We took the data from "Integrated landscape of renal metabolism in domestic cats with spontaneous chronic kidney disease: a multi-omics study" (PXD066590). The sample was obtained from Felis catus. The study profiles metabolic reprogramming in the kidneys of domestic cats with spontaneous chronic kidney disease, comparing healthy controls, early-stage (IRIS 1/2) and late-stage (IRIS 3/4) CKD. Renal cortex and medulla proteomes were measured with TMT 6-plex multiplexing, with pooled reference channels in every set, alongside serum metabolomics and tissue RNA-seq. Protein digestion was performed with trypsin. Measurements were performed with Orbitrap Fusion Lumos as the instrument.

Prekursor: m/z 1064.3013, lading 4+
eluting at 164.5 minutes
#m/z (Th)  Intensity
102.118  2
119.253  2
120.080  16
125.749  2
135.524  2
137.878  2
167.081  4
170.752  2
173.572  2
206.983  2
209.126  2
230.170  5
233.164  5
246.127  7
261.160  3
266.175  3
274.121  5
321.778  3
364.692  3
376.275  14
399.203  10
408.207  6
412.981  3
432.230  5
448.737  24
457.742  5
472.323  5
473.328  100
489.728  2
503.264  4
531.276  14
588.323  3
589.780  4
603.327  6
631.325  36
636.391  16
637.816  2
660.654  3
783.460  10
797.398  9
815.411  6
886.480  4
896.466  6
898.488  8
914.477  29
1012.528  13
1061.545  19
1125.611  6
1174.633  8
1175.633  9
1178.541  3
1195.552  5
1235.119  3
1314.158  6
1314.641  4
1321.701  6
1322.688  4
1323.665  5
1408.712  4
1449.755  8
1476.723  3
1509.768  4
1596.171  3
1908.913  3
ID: [TMT6plex]-SDAQPSVFLFQPSLDELHTGSASIVC[Carbamidomethyl]ILNDFYPK[TMT6plex] - probable
Modified residues: a TMT 6/10/11-plex tag on the N-terminus, carbamidomethylation on C26 and a TMT 6/10/11-plex tag on K34
Elemental formula: C188[13C]8H299N43[15N]2O58S
Calculated monoisotopic mass: 4253.1760 Da
Precursor mass error: +0.0 ppm
Share of listed intensity explained: 70%
Bond coverage: 16 of 33
Stretches of unproven order: S1-D2, P5-S6, P12-I27
What each peak is: 473.328 is y2 | 631.325 is b4 | 914.477 is b7 | 1061.545 is b8 | 120.080 is imm(F) | 636.391 is y3 | 376.275 is y1 | 1012.528 is y6 | 783.460 is y4 | 1175.633 is b9 13C | 797.398 is b6-H2O | 1174.633 is b9 | 898.488 is y5 | 1449.755 is b11 | 246.127 is C[Carbamidomethyl]I-CO internal | 1321.701 is b10 | 815.411 is b6 | 896.466 is b7-H2O | 1125.611 is y7 | 603.327 is a4 | 230.170 is cleaved tag | 432.230 is b2 | 274.121 is C[Carbamidomethyl]I internal | 233.164 is FL-CO internal | 503.264 is b3 | 886.480 is a7 | 1235.119 is b21-NH3++ | 261.160 is FL internal